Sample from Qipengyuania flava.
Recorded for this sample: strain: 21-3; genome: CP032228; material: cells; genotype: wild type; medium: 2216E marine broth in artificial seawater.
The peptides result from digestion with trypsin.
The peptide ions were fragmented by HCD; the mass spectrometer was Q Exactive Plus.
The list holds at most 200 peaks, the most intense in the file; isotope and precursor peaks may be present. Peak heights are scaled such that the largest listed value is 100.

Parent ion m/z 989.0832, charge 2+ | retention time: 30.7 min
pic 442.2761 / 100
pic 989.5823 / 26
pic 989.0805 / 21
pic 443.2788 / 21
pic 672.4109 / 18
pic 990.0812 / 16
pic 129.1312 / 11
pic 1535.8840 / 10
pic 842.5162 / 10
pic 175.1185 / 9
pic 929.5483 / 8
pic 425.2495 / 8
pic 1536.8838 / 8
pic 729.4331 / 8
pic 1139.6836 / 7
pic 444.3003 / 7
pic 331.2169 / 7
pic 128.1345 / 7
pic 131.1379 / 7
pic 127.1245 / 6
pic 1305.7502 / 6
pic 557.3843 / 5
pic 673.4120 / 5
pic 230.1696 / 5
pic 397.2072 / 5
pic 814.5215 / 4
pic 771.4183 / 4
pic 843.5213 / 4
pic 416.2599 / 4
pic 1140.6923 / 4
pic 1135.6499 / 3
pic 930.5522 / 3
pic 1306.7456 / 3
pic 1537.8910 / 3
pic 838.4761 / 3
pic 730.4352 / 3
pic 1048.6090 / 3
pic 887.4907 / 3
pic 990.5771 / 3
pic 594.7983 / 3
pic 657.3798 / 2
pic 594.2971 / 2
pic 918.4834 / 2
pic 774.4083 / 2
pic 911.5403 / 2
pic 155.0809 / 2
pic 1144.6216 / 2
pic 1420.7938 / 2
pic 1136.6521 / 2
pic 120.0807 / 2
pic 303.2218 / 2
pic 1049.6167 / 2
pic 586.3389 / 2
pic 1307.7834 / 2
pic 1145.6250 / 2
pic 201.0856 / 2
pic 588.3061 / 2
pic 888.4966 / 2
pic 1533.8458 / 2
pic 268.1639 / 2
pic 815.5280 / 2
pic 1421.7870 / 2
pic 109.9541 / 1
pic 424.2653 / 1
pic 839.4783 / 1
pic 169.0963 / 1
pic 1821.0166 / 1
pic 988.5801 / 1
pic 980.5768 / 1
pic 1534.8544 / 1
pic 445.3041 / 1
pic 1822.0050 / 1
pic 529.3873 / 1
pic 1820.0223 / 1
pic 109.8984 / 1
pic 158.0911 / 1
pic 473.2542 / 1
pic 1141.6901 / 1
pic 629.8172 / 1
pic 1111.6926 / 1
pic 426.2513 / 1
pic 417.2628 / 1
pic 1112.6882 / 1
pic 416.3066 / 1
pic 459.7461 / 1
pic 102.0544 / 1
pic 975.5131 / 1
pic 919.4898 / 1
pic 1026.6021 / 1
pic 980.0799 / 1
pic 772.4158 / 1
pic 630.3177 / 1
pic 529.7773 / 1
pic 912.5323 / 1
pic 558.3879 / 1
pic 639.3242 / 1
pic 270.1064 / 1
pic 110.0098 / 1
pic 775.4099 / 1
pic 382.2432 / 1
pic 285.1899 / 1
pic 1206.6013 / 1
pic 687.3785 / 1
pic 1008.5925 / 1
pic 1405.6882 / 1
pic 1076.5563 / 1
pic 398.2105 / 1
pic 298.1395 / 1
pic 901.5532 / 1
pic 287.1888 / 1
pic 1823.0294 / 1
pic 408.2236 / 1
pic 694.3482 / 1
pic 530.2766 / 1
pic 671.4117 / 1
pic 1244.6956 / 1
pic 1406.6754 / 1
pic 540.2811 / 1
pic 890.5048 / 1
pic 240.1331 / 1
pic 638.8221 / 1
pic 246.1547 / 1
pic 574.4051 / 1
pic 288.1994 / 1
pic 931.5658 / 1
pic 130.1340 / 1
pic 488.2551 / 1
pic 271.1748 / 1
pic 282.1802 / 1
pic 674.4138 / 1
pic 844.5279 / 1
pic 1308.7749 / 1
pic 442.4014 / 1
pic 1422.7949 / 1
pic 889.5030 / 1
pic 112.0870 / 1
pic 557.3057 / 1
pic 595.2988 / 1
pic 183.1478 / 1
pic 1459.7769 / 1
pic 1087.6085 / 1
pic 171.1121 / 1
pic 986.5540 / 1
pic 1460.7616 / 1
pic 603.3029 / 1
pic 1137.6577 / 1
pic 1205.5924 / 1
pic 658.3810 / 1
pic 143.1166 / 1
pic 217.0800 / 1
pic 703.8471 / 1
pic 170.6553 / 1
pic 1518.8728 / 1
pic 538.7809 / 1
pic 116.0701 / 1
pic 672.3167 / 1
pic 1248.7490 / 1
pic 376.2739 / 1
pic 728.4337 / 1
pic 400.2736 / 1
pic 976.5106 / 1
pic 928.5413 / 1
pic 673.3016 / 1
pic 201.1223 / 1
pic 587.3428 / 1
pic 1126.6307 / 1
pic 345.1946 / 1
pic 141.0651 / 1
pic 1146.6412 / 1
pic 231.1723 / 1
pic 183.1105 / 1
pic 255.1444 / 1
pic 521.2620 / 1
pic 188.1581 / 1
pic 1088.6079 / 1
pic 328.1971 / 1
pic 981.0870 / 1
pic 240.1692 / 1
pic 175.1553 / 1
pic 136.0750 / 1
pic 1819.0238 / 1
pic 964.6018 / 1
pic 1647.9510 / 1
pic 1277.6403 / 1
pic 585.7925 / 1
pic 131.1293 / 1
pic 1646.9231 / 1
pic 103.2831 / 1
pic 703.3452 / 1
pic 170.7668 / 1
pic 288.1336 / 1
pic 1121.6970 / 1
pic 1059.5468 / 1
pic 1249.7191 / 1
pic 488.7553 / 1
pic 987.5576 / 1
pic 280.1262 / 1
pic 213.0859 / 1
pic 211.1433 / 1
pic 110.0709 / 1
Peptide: [TMT6plex]-TLLDGISPIPAIDPGIR
ID confidence: 0.99
Precursor mass error: +0.5 ppm
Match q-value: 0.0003
Source protein: tRNA dimethylallyltransferase (miaA, A0A3T1CIT0)
Organism: Qipengyuania flava
Residues whose order the peaks leave open: P10-A11, P14-G15
Ions assigned:
  442.28 y4
  989.58 precursor++ isotope
  989.08 precursor++
  443.28 y4 isotope
  672.41 b4
  990.08 precursor++ 2nd isotope
  129.13 reporter
  1535.88 b13
  842.52 b6
  175.12 y1
  929.55 b7
  425.25 y4-NH3
  1536.88 b13 isotope
  729.43 b5
  1139.68 b9
  444.30 b2
  331.22 b1
  128.13 reporter
  131.14 reporter
  127.12 reporter
  1305.75 y13
  557.38 b3
  673.41 b4 isotope
  230.17 cleaved tag
  397.21 int(PAID)
  814.52 a6
  843.52 b6 isotope
  1140.69 b9 isotope
  1135.65 y11
  930.55 b7 isotope
  1306.75 y13 isotope
  1537.89 b13 2nd isotope
  838.48 y8
  730.44 b5 isotope
  1048.61 y10
  990.58 precursor++ 3rd isotope
  911.54 b7-H2O
  155.08 int(PG)
  1136.65 y11 isotope
  303.22 a1
  1049.62 y10 isotope
  1307.78 b11
  1533.85 y15
  268.16 int(PGI)
  815.53 a6 isotope
  424.27 y4-H2O
  839.48 y8 isotope
  169.10 int(PA)
  980.58 precursor-H2O++ isotope
  1534.85 y15 isotope
  445.30 b2 isotope
  529.39 a3
  158.09 y1-NH3
  1141.69 b9 2nd isotope
  1111.69 a9
  426.25 y4-NH3 isotope
  1112.69 a9 isotope
  416.31 a2
  1026.60 b8
  980.08 precursor-H2O++
  558.39 b3 isotope
  270.11 int(DPG)
  1008.59 b8-H2O
  398.21 int(PAID) isotope
  901.55 a7
  540.28 y5-NH3
  288.20 y2
  130.13 reporter
  271.17 y2-NH3
  282.18 int(IPA)
  674.41 b4 2nd isotope
  844.53 b6 2nd isotope
  112.09 immonium R-NH3
  557.31 y5
  183.15 int(PI-CO)
  171.11 int(GI)
  1137.66 y11 2nd isotope
  143.12 int(GI-CO)
  201.12 int(IS)
  231.17 cleaved tag isotope
  183.11 int(IS-H2O)
  328.20 y3-NH3
  981.09 precursor-H2O++ 2nd isotope
  213.09 int(DP)
  211.14 int(PI)
Likely also present: [TMT6plex]-DQIANFGTEAEVSEVGTVLSVGDGIAR, charge 3, m/z 988.51; its peaks: y2 246.15, y4 416.26, b2 473.25, b3 586.34, y6 588.31, b4 657.38, y7 687.38, b5 771.42, y8 774.41, y9 887.49, b6 918.48, b7 975.51, y10 986.55, b8 1076.56, y11 1087.61, y12 1144.62, b9 1205.59, y15 1459.78